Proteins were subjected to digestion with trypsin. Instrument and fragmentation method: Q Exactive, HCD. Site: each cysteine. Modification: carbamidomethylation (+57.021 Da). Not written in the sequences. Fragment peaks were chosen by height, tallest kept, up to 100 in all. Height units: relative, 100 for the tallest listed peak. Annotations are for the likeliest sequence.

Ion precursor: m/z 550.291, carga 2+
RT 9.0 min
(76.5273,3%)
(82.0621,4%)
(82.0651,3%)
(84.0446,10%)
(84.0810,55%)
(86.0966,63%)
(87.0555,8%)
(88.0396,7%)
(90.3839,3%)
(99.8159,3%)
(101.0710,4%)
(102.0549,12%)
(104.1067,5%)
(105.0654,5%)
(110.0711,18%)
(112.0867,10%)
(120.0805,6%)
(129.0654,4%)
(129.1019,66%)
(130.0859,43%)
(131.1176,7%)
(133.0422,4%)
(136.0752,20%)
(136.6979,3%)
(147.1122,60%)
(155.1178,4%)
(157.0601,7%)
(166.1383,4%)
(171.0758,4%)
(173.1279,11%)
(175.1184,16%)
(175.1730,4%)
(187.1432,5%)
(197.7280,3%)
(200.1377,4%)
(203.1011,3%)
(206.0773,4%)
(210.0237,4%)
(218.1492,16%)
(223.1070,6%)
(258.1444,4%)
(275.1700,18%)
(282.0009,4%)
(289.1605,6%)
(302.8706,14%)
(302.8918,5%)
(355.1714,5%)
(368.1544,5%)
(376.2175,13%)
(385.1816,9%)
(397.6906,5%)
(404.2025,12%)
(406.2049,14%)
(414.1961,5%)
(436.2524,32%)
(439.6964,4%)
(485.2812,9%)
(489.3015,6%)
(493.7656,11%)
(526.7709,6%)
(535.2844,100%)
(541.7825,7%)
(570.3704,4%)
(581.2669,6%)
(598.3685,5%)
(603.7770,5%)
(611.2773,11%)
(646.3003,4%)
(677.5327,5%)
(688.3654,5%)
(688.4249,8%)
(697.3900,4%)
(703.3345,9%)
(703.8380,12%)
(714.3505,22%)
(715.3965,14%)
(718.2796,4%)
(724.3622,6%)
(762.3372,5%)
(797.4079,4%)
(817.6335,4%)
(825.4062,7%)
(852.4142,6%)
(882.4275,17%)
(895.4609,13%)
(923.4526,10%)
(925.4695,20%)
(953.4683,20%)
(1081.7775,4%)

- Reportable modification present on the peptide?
  Yes. Present: an acetaldehyde adduct on the N-terminus.

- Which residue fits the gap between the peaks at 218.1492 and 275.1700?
  For a gap of 57.0208, the match is glycine (G), with residue mass 57.0215.

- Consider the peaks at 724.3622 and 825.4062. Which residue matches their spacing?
  The residue matching the gap of 101.0440 is threonine (T), residue mass 101.0477.

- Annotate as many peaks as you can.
    147.1122 y1
  218.1492 y2
  275.1700 y3
  376.2175 y4
  489.3015 y5
  715.3965 y7
  436.2524 y8²⁺
  493.7656 y9²⁺
  385.1816 b3
  611.2773 b5
  724.3622 b6
  825.4062 b7
  882.4275 b8
  953.4683 b9
  129.1019 y1-H2O
  130.0859 y1-NH3
  200.1377 y2-H2O
  258.1444 y3-NH3
  697.3900 y7-H2O
  368.1544 b3-NH3
  404.2025 b7-H2O²⁺
  797.4079 a7
  925.4695 a9
  84.0446 imm E-H2O
  84.0810 imm K-NH3
  86.0966 imm L/I
  88.0396 imm D
  102.0549 imm E
  112.0867 imm R-NH3

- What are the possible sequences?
  [+26.0157]-SDRPELTGAK
Estimated probability: 0.85

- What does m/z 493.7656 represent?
  Ion: y9²⁺. m/z: 493.7656. Corresponds to the last 9 residues (DRPELTGAK), charge 2+.

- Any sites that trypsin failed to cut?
  None.

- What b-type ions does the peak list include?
  b3, b5, b6, b7, b8 and b9.